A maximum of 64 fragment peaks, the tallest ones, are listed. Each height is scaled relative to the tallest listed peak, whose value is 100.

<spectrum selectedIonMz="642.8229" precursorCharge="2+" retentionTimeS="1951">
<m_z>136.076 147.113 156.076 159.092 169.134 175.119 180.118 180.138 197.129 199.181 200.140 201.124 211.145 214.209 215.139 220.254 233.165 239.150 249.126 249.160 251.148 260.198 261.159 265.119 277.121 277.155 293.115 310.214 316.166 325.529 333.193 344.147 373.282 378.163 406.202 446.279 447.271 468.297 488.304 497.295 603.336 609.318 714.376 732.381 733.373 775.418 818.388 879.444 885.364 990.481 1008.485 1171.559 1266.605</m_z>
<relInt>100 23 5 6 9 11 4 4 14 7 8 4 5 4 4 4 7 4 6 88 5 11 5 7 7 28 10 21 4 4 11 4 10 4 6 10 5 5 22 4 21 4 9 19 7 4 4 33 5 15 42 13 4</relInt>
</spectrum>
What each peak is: {"y1": 147.113, "y2": 260.198, "y3": 373.282, "y4": 488.304, "y5": 603.336, "y6": 732.381, "y7": 879.444, "y8": 1008.485, "y9": 1171.559, "b2": 277.155, "b3": 406.202, "y6-18": 714.376, "y8-18": 990.481, "a2": 249.160, "int(EF-28)": 249.126, "int(YE-28)": 265.119, "int(EF)": 277.121, "int(YE)": 293.115, "int(N[+0.9840]DL)": 344.147, "imm Y": 136.076}
Peptide: LYEFEN[+0.9840]DLLK
Conf.: 0.99
Could also be: none close
Mods: deamidation on N6
Formula: C60H89N11O20
Theoretical neutral mass: 1283.6285 Da
Mass error: +2.1 ppm
Explained intensity: 70%
Bond coverage: 9 of 9
Observed mass: 1283.631 Da

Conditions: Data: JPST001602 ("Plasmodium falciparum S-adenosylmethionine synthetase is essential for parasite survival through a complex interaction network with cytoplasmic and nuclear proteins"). Recorded for this sample: organism: Plasmodium falciparum; strain: NF54; extract: streptavidin pull-down of biotinylated proteins; method: nanoLC-MS/MS Orbitrap Exploris 480 DDA positive mode. Digestion protease: trypsin. Fragmentation = HCD.